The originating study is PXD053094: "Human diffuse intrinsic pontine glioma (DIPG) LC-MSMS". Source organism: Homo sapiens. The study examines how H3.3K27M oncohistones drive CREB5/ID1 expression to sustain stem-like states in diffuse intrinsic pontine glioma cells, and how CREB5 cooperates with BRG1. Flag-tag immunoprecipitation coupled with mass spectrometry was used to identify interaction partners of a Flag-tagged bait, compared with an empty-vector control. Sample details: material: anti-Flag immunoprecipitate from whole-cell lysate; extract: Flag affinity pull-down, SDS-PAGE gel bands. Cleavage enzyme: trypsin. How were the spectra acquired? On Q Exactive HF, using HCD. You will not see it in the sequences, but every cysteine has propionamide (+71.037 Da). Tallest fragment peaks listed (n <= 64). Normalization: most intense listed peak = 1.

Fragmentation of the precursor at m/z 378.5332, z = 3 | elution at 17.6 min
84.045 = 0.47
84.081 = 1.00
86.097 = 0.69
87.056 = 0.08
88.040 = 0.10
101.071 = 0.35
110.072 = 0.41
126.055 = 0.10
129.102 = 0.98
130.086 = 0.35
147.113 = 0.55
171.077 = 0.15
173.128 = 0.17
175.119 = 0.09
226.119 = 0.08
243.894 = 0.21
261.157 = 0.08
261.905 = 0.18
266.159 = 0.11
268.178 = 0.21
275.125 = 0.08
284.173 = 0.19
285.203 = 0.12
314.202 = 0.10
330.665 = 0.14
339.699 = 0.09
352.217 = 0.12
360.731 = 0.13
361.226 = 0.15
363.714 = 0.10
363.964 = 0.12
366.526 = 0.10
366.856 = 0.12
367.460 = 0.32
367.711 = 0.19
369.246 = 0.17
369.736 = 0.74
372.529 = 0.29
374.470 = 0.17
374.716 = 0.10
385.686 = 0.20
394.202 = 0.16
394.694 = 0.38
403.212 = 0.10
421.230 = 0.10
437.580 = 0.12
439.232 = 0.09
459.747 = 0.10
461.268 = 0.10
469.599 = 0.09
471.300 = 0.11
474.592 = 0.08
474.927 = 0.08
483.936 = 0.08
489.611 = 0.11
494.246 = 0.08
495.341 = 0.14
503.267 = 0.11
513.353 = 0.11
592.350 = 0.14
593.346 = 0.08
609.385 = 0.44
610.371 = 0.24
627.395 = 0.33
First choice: QSLQQQHHK
Assignment confidence: 0.99
Other candidates: none found
Mods: none
Mass error: +3.5 ppm
Share of listed intensity explained: 47%
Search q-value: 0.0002
Source protein: WD repeat-containing protein 46 (WDR46, O15213)
Organism: Homo sapiens
Precursor neutral mass: 1132.578 Da
Stretches of unproven order: none
What each peak is: 84.045 immonium Q-17, 84.081 immonium K-17, 86.097 immonium L/I, 101.071 a1, 110.072 immonium H, 129.102 y1-18, 130.086 y1-17, 147.113 y1, 284.173 y2, 330.665 y5-17(2+), 372.529 precursor-18(3+), 394.694 y6-17(2+), 403.212 y6(2+), 421.230 y3, 439.232 b4-18, 459.747 y7(2+), 494.246 b8(2+), 503.267 y8(2+)